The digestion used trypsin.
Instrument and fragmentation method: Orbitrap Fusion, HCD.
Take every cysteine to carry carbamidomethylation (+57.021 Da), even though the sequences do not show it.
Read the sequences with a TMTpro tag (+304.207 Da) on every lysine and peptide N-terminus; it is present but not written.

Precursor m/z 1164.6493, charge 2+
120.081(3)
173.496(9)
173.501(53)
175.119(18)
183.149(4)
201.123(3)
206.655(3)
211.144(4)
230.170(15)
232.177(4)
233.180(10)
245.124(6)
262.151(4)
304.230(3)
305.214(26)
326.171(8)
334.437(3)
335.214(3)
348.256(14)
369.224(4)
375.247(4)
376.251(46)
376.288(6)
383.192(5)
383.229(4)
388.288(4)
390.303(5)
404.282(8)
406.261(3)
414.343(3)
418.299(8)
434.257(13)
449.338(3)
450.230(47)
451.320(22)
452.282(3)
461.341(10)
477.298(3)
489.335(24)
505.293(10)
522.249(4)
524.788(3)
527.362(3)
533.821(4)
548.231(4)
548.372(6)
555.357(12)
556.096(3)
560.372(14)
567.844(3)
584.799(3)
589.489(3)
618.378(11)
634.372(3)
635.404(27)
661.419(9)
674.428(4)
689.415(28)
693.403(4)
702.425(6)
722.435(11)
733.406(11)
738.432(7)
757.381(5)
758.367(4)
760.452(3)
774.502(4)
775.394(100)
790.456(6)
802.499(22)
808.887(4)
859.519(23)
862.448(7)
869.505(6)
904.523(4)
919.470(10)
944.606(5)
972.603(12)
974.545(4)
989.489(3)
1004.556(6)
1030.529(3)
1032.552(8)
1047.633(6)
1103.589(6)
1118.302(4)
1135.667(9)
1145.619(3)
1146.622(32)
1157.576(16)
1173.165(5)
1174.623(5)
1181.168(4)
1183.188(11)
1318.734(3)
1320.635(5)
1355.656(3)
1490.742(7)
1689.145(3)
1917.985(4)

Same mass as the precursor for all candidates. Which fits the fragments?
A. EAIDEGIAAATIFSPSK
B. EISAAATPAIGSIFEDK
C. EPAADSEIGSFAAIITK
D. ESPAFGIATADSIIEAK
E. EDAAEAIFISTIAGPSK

Option: A; peptide: EAIDEGIAAATIFSPSK.

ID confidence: 0.98
Peak assignments:
120.081 F immonium
305.214 whole tag
406.261 a1
434.257 b1
451.320 y1
477.298 a2
505.293 b2
618.378 b3
635.404 y3
722.435 y4
733.406 b4
862.448 b5
869.505 y5
919.470 b6
1004.556 a7
1032.552 b7
1103.589 b8
1174.623 b9